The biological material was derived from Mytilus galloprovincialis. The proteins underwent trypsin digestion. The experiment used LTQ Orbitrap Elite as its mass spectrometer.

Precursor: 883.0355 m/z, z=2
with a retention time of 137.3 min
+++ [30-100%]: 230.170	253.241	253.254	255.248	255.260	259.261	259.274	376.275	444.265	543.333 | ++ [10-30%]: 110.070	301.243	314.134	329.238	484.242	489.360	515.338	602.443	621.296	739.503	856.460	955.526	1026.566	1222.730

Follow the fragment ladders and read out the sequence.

A precursor at m/z 883.0355 with charge 2+ means a neutral mass of 1764.056 Da.

The y series is read from the C-terminus and starts from water plus a proton (19.018):
y1 376.275: +357.257 = K(+229.16)
y2 489.360: +113.085 = L/I
y3 602.443: +113.083 = L/I
y4 739.503: +137.060 = H
y? 1222.730: +483.227 = a gap, not read here
Interval from the last y ion to the full peptide (MH+): 542.33 = a gap, not read here

Reading from the N-terminal end, the b series starts at a proton (1.007):
b1 329.238: +328.231 = V with the terminal +229.16
b2 444.265: +115.027 = D
b3 543.333: +99.068 = V
b? 856.460: +313.127 = a gap, not read here
b? 955.526: +99.066 = V
b? 1026.566: +71.040 = A

Sequence with mass gaps: [TMT6plex]-VDV[gap 313.127]VAHLLK[TMT6plex]. Leu and Ile weigh the same, so both are written L.

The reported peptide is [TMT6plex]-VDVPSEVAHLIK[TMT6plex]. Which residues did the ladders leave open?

313.127 = PSE (calculated 313.127)
Whole peptide: calculated 1764.055 Da, measured 1764.056.

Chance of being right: 99%
Peak annotations:
ion	m/z
y1	376.275
y2	489.360
y3	602.443
y4	739.503
y9	1222.730
b1	329.238
b2	444.265
b3	543.333
b6	856.460
b7	955.526
b8	1026.566
a1	301.243
a3	515.338
int(PSE)	314.134
int(PSEVA)	484.242
int(PSEVAH)	621.296
imm. H	110.070
whole tag	230.170